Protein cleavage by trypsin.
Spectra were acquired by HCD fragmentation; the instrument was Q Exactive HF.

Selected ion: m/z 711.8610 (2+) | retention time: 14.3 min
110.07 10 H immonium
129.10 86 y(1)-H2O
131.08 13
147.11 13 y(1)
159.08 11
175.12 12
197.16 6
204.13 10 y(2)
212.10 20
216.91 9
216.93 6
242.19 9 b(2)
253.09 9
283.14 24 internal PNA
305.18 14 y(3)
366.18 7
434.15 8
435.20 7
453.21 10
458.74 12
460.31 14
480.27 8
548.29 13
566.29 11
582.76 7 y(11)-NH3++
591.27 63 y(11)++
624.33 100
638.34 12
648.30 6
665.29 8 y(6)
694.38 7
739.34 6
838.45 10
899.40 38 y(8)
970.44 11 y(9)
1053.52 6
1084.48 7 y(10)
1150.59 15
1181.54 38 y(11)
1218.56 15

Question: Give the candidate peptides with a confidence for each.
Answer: KLPNAPHC[Carbamidomethyl]AETGK (prob. 99%)
Probable co-eluting peptide: SSPPSQTVASPHAR/2 at m/z 711.36, with y(1) 175.12, y(4) 480.27, y(6) 638.34, y(8) 838.45, y(11) 1150.59